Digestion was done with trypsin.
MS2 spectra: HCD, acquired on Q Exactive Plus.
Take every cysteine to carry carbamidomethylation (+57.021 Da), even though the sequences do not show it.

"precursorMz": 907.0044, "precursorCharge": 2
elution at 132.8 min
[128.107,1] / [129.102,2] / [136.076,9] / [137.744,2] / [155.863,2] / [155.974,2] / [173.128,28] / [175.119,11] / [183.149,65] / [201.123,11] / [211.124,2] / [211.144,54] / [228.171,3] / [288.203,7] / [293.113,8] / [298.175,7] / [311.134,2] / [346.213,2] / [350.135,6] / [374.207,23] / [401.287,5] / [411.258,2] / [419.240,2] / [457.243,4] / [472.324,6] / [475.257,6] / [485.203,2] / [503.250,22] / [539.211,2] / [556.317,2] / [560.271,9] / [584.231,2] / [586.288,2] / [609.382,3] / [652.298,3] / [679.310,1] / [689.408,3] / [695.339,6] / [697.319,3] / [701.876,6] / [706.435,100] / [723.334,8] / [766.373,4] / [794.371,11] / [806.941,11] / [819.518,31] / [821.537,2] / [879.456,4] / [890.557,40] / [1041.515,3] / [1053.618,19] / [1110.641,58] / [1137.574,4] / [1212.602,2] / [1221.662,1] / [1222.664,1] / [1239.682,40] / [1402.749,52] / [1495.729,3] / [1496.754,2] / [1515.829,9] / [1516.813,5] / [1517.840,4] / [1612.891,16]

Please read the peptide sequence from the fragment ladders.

The precursor ion (m/z 907.0044, charge 2+) has a neutral mass of 1811.994 Da.

y ions read from the C-terminal end; the starting point is water plus a proton (19.018):
y1 175.119: +156.101 = R
y2 288.203: +113.084 = L/I
y3 401.287: +113.084 = L/I
y4 472.324: +71.037 = A
y5 609.382: +137.058 = H
y6 706.435: +97.053 = P
y7 819.518: +113.083 = L/I
y8 890.557: +71.039 = A
y9 1053.618: +163.061 = Y
y10 1110.641: +57.023 = G
y11 1239.682: +129.041 = E
y12 1402.749: +163.067 = Y
y13 1515.829: +113.080 = L/I
y14 1612.891: +97.062 = P
The gap from the last y ion to the whole peptide (MH+) is 200.11, which corresponds to a gap that could be L/I + S, or T + V

b ladder as read from the N-terminus, with a proton (1.007) as the base:
b2 201.123: +200.116 = a gap that could be L/I + S, or T + V
b3 298.175: +97.052 = P
b4 411.258: +113.083 = L/I

Sequence with mass gaps: [200.116]PLYEGYALPHALLR. Leu and Ile weigh the same, so both are written L.

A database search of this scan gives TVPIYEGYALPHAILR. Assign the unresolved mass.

- TV: calculated 200.116, observed 200.116
Total: 1811.993 Da calculated, 1811.994 Da from the precursor.

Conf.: high
Peaks accounted for:
- y(1), 175.119
- y(2), 288.203
- y(3), 401.287
- y(4), 472.324
- y(5), 609.382
- y(6), 706.435
- y(7), 819.518
- y(8), 890.557
- y(9), 1053.618
- y(10), 1110.641
- y(11), 1239.682
- y(12), 1402.749
- y(12)(2+), 701.876
- y(13), 1515.829
- y(14), 1612.891
- y(14)(2+), 806.941
- b(2), 201.123
- b(3), 298.175
- b(4), 411.258
- y(6)-NH3, 689.408
- y(11)-H2O, 1221.662
- y(11)-NH3, 1222.664
- b(5)-H2O, 556.317
- a(2), 173.128
- internal PI-CO, 183.149
- internal PI, 211.144
- internal YE, 293.113
- internal YEG, 350.135
- internal PIY, 374.207
- internal ALPH, 419.240
- internal PIYE, 503.250
- internal PIYEG, 560.271
- internal PIYEGY, 723.334
- Imm-Y, 136.076